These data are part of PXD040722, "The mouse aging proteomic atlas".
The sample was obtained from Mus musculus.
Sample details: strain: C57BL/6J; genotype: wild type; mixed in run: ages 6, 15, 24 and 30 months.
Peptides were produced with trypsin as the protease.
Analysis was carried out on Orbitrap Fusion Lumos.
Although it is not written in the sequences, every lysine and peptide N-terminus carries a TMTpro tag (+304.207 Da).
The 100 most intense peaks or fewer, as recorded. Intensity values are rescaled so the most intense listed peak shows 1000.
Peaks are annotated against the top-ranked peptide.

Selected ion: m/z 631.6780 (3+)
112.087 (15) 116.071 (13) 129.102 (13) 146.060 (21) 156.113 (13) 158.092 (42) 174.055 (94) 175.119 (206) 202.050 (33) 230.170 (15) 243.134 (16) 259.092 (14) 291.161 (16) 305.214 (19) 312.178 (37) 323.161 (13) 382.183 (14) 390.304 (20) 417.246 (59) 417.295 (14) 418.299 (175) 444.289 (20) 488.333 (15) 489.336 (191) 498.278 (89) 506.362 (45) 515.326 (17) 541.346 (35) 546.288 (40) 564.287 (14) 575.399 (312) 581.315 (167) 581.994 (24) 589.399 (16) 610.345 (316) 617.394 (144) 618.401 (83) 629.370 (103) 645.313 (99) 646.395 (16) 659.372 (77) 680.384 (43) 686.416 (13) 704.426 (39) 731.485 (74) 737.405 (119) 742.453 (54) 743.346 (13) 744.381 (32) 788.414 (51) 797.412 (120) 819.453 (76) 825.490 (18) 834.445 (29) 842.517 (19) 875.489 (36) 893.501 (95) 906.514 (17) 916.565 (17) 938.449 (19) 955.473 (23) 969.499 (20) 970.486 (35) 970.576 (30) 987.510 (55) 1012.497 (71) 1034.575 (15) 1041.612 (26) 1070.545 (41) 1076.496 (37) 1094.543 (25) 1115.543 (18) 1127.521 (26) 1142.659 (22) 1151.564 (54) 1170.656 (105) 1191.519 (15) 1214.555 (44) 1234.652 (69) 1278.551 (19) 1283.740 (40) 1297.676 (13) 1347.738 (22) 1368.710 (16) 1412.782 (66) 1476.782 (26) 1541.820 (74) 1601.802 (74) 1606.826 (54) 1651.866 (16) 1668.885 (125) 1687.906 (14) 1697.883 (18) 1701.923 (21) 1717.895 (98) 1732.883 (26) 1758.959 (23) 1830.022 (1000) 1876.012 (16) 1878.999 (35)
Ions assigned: 610.345 p-CH4SO+++, 175.119 y1, 1170.656 b8-CH4SO, 629.370 b3-NH3, 659.372 y5, 1541.820 b11-CH4SO, 1234.652 b8, 1412.782 b10-CH4SO, 417.246 y3, 987.510 y8, 742.453 b4-NH3, 788.414 y6, 158.092 y1-NH3, 1070.545 y9-CH4SO, 546.288 y4, 1283.740 b9-CH4SO, 970.486 y8-NH3, 970.576 b6-CH4SO, 1476.782 b10, 1041.612 b7-CH4SO, 1347.738 b9, 969.499 y8-H2O, 305.214 tag ion, 842.517 b5-CH4SO, 906.514 b5, 515.326 b2-NH3, 1368.710 y12-CH4SO, 646.395 b3, 1034.575 b6, 112.087 imm. R-NH3, 1297.676 y11-CH4SO
Best match: RANLM[Oxidation]QAEIEELR
Confidence: 99%
Elemental formula: C73[13C]7H138N22[15N]2O26S; Theoretical neutral mass: 1892.0110 Da; Share of listed intensity explained: 28%; Bond coverage: 8 of 12; Protein's organism: Mus musculus